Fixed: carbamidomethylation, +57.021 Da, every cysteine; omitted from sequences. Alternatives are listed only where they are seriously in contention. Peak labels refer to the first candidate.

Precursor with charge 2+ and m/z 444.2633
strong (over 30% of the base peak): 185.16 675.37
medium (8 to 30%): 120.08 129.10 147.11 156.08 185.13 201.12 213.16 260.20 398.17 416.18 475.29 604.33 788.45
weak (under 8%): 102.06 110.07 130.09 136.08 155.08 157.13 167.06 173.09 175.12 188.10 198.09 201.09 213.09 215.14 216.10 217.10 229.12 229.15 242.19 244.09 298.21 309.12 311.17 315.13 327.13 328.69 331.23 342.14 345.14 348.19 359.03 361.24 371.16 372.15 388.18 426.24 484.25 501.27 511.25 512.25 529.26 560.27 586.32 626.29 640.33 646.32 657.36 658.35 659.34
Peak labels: 147.11 is y1 +K | 260.20 is y2 +L | 361.24 is y3 +T | 475.29 is y4 +N | 604.33 is y5 +E | 675.37 is y6 +A | 788.45 is y7 +I | 213.16 is b2 +VI | 129.10 is y1-H2O | 130.09 is y1-NH3 | 242.19 is y2-H2O | 586.32 is y5-H2O | 657.36 is y6-H2O | 185.16 is a2 | 157.13 is internal IA-CO | 173.09 is internal AE-CO | 185.13 is internal IA | 188.10 is internal NT-CO | 198.09 is internal NT-H2O | 201.09 is internal AE | 215.14 is internal TL | 216.10 is internal NT | 244.09 is internal EN | 315.13 is internal AEN | 327.13 is internal ENT-H2O | 345.14 is internal ENT | 416.18 is internal AENT | 102.06 is imm E
Call: VIAENTLK
Confidence: almost certain, 99%
Matched intensity: 72%
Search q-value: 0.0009
Stretches of unproven order: none

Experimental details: Proteolytic enzyme: trypsin. MS2 spectra: HCD, acquired on Q Exactive HF.